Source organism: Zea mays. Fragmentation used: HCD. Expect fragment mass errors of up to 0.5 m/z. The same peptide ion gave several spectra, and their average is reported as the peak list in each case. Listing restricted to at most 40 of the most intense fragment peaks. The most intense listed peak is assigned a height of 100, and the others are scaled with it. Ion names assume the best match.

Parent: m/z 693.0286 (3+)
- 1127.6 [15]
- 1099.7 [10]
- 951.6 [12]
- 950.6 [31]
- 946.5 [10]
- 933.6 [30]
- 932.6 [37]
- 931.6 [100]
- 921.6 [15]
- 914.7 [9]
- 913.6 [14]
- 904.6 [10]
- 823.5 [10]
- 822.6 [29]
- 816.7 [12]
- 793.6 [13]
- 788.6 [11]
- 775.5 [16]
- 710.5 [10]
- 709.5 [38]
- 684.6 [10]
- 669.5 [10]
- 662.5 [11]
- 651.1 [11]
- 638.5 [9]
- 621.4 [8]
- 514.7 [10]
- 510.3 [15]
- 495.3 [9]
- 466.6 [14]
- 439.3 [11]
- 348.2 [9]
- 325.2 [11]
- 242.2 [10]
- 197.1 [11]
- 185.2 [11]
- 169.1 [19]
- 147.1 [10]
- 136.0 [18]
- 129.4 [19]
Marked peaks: 147.1 y1, 439.3 y3, 510.3 y4, 638.5 y5, 709.5 y6, 822.6 y7, 950.6 y8, 904.6 y15++, 669.5 b6, 816.7 b7, 931.6 b8, 466.6 b8++, 514.7 b9++, 1127.6 b10, 621.4 y5-NH3, 913.6 b8-H2O, 775.5 b14-H2O++, 242.2 a3, 788.6 a7, 136.0 Imm-Y, 710.5 y6 13C, 823.5 y7 13C, 914.7 b8-H2O 13C, 932.6 b8 13C, 951.6 y8 13C
Leading candidate: GVIRENFDPVQIAQAYEK [very high, 99%]
Chemical formula: C93H145N25O29
Monoisotopic mass: 2076.0640 Da